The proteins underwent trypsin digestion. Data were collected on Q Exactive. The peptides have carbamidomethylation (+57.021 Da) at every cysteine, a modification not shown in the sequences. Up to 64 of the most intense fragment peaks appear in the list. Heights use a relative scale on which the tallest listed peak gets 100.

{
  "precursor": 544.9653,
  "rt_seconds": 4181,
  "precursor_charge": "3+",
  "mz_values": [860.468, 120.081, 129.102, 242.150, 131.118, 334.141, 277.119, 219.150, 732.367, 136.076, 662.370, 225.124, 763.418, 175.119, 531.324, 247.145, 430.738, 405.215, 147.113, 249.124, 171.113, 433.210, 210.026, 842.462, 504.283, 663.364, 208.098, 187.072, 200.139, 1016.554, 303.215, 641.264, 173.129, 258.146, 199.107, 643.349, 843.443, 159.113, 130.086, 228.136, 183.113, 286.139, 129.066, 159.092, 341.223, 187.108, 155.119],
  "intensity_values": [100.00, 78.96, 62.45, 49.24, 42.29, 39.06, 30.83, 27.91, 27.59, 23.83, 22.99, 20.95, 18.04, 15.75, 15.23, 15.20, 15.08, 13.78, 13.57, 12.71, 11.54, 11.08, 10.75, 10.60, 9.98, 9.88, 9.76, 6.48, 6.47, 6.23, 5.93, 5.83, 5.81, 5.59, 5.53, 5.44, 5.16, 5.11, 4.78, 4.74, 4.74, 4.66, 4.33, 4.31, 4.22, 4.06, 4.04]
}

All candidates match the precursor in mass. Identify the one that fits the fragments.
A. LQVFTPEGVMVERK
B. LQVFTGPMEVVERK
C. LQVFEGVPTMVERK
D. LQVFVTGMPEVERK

The answer is C.

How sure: very strong, 99%
Matched peaks: 120.08 imm(F); 129.10 y1-H2O; 130.09 y1-NH3; 147.11 y1; 171.11 int PT-CO; 187.07 int EG; 199.11 int PT; 200.14 int QV-CO; 219.15 int VF-CO; 225.12 b2-NH3; 228.14 int QV; 242.15 b2; 247.15 int VF; 249.12 int FE-CO; 277.12 int FE; 286.14 int EGV; 303.22 y2; 334.14 int FEG; 341.22 b3; 430.74 y7++; 433.21 int VFEG; 531.32 y4; 662.37 y5; 763.42 y6; 842.46 y7-H2O; 843.44 y7-NH3; 860.47 y7; 1016.55 y9